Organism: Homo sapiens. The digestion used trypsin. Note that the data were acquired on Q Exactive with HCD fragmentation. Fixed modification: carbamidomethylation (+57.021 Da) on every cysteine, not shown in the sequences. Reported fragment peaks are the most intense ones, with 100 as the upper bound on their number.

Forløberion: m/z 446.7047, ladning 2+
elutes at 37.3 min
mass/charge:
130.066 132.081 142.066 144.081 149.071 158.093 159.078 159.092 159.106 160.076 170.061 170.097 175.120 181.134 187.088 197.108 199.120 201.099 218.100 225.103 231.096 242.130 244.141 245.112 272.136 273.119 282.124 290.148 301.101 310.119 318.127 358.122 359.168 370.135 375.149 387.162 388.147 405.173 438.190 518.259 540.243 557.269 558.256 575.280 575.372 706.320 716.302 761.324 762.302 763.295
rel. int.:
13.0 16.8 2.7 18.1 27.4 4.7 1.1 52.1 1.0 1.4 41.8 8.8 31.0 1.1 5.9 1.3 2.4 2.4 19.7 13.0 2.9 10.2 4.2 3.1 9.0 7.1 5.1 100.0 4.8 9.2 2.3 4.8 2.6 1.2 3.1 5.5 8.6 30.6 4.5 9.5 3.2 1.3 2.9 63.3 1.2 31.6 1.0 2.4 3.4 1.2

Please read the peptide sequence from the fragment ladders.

Given a precursor m/z of 446.7047 and a charge of 2+, the neutral mass equals 891.395 Da.

y-ion ladder, read starting at the C-terminus, from H2O plus a proton (19.018):
y1 175.120: +156.102 = R
y2 290.148: +115.028 = D
y3 405.173: +115.025 = maybe D
y4 518.259: +113.086 = L/I
y5 575.280: +57.021 = G
y6 706.320: +131.040 = M
The last y ion falls 186.08 short of MH+, which corresponds to W

The b ladder begins at 1.007 (a proton) and is read from the N-terminus:
b2 318.127: +317.120 = a gap (could be M + W, in either order)
b3 375.149: +57.022 = G

What the steps support is WMGL<gap 115.025>DR; they leave the rest open. Mass does not tell L from I, so L stands for either.

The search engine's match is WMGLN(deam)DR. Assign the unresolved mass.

Gap 115.025 -> N(deam) (115.027)
Peptide mass: 891.391 Da (calculated).

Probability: 0.99
Explained peaks: 175.120 (y1), 290.148 (y2), 405.173 (y3), 518.259 (y4), 575.280 (y5), 706.320 (y6), 318.127 (b2), 375.149 (b3), 158.093 (y1-NH3), 272.136 (y2-H2O), 273.119 (y2-NH3), 387.162 (y3-H2O), 388.147 (y3-NH3), 557.269 (y5-H2O), 558.256 (y5-NH3), 438.190 (precursor-NH3++), 159.092 (immonium W)